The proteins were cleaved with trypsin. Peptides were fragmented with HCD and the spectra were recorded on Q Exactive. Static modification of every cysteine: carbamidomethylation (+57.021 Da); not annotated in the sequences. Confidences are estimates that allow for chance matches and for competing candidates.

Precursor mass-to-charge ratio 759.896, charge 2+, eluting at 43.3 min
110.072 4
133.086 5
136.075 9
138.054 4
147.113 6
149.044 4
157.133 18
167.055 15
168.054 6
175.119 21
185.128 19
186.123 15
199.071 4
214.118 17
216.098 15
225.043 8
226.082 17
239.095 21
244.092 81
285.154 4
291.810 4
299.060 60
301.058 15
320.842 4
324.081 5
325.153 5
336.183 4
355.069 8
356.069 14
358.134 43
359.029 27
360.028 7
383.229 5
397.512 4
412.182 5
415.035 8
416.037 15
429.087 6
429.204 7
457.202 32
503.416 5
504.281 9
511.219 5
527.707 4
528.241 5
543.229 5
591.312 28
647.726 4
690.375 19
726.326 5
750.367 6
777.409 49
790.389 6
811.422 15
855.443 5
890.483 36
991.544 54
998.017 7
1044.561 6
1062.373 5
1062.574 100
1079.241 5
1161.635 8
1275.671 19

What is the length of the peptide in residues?
Length: 14 residues.

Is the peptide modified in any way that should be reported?
No modifications to list.

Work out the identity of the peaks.
175.119 y1 +R, 504.281 y4 +SLE, 591.312 y5 +S, 690.375 y6 +V, 777.409 y7 +S, 890.483 y8 +L, 991.544 y9 +T, 1062.574 y10 +A, 1161.635 y11 +V, 1275.671 y12 +N, 244.092 b2 +NE, 358.134 b3 +N, 457.202 b4 +V, 528.241 b5 +A, 1044.561 y10-H2O, 226.082 b2-H2O, 511.219 b5-NH3, 216.098 a2, 429.204 a4, 186.123 NV-CO internal, 214.118 NV internal, 285.154 NVA internal

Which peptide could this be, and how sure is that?
NENVATLSVSSLER 99%